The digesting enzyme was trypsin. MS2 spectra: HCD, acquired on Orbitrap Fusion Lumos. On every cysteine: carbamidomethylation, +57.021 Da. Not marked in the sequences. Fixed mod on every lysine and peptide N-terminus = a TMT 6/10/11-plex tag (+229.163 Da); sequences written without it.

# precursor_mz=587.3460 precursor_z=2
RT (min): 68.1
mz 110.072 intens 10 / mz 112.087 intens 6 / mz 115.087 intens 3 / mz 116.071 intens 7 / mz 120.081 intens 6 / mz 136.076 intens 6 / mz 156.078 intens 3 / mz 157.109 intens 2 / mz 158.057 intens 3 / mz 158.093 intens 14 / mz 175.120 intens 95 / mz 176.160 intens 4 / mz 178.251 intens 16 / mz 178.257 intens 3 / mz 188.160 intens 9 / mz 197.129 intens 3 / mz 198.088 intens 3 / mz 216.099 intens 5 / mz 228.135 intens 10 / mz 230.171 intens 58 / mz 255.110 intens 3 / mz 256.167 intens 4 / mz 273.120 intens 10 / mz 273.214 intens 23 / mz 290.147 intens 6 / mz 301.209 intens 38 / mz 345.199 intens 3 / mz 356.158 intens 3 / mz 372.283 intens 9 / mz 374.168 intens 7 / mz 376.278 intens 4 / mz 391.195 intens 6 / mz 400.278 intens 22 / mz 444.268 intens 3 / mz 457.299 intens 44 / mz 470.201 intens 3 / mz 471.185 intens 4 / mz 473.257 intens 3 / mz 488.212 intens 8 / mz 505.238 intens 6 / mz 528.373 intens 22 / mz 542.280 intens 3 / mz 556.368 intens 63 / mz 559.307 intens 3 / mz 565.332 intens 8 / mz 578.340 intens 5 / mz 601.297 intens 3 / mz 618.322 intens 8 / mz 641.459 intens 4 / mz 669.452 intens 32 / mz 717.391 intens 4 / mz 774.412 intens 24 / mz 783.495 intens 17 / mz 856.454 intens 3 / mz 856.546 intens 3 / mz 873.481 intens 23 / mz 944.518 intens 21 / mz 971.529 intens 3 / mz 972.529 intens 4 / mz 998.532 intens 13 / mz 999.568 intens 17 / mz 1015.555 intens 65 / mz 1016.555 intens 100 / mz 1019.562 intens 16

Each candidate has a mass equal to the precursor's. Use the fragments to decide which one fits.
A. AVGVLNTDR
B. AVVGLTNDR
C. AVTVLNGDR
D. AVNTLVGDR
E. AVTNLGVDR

Result: A, AVGVLNTDR.

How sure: firm, 99%
Matched peaks:
  112.087 imm. R-NH3
  157.109 y1-H2O
  158.093 y1-NH3
  175.120 y1
  198.088 internal NT-H2O
  216.099 internal NT
  228.135 internal LN
  230.171 intact tag
  256.167 internal VGV
  273.120 y2-NH3
  273.214 a1
  290.147 y2
  301.209 b1
  372.283 a2
  374.168 y3-NH3
  391.195 y3
  400.278 b2
  457.299 b3
  488.212 y4-NH3
  505.238 y4
  528.373 a4
  556.368 b4
  578.340 precursor-H2O++
  601.297 y5-NH3
  618.322 y5
  641.459 a5
  669.452 b5
  717.391 y6
  774.412 y7
  783.495 b6
  856.454 y8-NH3
  873.481 y8
  999.568 b8